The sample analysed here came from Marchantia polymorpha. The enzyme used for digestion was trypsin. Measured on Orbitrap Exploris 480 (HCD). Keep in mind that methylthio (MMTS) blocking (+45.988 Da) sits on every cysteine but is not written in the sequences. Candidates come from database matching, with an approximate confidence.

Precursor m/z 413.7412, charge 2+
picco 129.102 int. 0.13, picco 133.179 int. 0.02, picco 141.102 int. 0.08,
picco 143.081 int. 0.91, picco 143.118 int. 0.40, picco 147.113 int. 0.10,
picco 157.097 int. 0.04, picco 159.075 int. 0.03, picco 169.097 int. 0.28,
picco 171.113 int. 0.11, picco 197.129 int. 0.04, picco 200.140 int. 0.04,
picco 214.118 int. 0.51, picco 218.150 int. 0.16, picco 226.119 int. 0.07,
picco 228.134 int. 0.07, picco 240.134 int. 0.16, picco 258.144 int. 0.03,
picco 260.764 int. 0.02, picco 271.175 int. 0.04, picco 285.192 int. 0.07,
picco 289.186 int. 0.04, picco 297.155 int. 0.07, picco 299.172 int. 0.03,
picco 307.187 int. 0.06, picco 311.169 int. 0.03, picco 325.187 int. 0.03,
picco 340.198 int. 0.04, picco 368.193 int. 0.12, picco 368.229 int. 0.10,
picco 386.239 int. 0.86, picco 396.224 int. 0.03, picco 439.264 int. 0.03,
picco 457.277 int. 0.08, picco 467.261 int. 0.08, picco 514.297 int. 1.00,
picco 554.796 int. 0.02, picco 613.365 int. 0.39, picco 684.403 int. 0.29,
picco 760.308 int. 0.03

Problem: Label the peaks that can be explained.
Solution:
- y1, 147.113
- y2, 218.150
- y3, 289.186
- y4, 386.239
- y5, 457.277
- y6, 514.297
- y7, 613.365
- y7^2, 307.187
- y8, 684.403
- b2, 143.081
- b3, 214.118
- y1-H2O, 129.102
- y2-H2O, 200.140
- y3-H2O, 271.175
- y4-H2O, 368.229
- internal AP-CO, 141.102
- internal AV-CO, 143.118
- internal VG, 157.097
- internal AP, 169.097
- internal AV, 171.113
- internal GAP, 226.119
- internal AVG, 228.134
- internal APA, 240.134
- internal GAPA, 297.155
- internal AAVG, 299.172
- internal APAA, 311.169
- internal VGAP, 325.187

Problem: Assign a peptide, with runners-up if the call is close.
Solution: {"AAAVGAPAAK": "99%"}

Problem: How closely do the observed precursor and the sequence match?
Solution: The error is -3.6 ppm relative to the theoretical m/z of 413.7427.

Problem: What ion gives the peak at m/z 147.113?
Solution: m/z 147.113 is labelled y1, which refers to the last residue (K), charge 1+.

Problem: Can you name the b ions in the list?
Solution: b2 and b3.

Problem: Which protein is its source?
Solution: HECT-type E3 ubiquitin transferase (AXG93_3911s1340, A0A176W4J0), residues 1089 to 1098 (shared; other genes: 1).